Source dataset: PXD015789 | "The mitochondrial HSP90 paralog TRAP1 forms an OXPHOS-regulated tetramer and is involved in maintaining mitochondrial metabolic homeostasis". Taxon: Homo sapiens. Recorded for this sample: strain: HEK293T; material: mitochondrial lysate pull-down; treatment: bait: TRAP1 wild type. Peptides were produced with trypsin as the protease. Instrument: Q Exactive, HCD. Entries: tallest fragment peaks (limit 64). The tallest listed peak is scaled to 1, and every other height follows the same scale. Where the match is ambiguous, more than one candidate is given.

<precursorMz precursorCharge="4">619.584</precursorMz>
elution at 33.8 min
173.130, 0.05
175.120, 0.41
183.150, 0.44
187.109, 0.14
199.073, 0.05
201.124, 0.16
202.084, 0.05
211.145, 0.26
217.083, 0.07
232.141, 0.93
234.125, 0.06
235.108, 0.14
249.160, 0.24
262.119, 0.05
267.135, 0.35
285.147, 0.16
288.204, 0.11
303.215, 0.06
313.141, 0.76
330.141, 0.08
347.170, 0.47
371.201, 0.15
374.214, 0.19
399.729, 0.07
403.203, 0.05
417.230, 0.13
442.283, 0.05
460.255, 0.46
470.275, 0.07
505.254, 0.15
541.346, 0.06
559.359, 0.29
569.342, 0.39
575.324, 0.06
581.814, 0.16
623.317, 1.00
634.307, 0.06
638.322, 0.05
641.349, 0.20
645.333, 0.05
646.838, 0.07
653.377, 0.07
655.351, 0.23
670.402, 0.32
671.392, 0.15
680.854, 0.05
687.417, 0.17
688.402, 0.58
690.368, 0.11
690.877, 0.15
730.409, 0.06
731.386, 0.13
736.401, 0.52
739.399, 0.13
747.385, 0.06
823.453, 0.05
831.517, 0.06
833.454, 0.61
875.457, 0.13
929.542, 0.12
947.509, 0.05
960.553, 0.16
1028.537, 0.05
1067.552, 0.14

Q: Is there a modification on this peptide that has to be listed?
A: Yes. To be listed: deamidation on N19.

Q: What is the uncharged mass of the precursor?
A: Applying (m/z − 1.00728) × 4 yields 2474.307 Da.

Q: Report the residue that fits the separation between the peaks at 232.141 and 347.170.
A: The gap is 115.029, which matches asparagine (N) with deamidation, residue mass 115.027.

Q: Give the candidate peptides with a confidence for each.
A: VRDVVTKYSNFVSFPLYLN[Deamidated]GR
Reliability: confident

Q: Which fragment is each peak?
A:
- y5+, 623.32
- y2+, 232.14
- y7+, 833.45
- y6+, 736.40
- y3+, 347.17
- y4+, 460.26
- PL-CO internal, 183.15
- y1+, 175.12
- b5+, 569.34
- PL internal, 211.15
- b11++, 655.35
- b10++, 581.81
- VT internal, 201.12
- b3+, 371.20
- SF internal, 235.11
- VS internal, 187.11
- y9+, 1067.55
- b13-H2O++, 739.40
- y7++, 417.23
- y3-NH3+, 330.14
- b4+, 470.28
- b11-NH3++, 646.84
- NF-CO internal, 234.13
- a5+, 541.35
- SN internal, 202.08
- NF internal, 262.12
- a4+, 442.28
- VT-CO internal, 173.13

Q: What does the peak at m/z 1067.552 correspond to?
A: At m/z 1067.552 the ion is y9+, which denotes the last 9 residues (SFPLYLNGR), charge 1+.

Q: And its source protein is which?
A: Heat shock protein 75 kDa, mitochondrial (TRAP1, Q12931), residues 270 to 290.